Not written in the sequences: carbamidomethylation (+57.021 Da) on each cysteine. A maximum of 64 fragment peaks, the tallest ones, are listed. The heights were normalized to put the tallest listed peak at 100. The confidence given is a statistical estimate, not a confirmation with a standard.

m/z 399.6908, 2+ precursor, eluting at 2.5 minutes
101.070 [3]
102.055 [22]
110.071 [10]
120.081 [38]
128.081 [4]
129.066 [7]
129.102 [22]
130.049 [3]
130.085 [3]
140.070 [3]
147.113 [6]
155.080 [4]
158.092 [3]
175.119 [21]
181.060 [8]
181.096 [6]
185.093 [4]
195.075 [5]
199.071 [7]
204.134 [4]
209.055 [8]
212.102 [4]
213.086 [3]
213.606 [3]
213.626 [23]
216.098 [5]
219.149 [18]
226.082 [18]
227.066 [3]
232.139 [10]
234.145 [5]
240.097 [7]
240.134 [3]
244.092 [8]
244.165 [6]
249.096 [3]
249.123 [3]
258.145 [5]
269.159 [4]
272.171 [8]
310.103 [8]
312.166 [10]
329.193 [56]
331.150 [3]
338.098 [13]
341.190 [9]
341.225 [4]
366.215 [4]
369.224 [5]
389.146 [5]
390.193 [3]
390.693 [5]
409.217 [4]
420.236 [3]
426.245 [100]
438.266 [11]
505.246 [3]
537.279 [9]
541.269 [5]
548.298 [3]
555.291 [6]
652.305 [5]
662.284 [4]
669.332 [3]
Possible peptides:
1. ENEPPGR - very strong
Mods: none | Elemental formula: C32H51N11O13 | Theoretical neutral mass: 797.3668 Da | Error: +0.3 ppm | Share of listed intensity explained: 51% | Bond coverage: 6 of 6 | Measured neutral mass: 797.367 Da | Stretches of unproven order: none
Annotation: a1 = 102.055; int PG = 155.080; y1-NH3 = 158.092; y1 = 175.119; y4^2 = 213.626; a2 = 216.098; b2-H2O = 226.082; b2-NH3 = 227.066; y2 = 232.139; b2 = 244.092; y3-NH3 = 312.166; y3 = 329.193; y4-NH3 = 409.217; y4 = 426.245; y5-H2O = 537.279; y5 = 555.291; y6-NH3 = 652.305; y6 = 669.332

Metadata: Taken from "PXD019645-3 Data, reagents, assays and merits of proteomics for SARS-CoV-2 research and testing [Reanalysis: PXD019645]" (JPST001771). Conditions of this sample: material: cells. The digest was prepared with trypsin. Instrument | Orbitrap Fusion Lumos.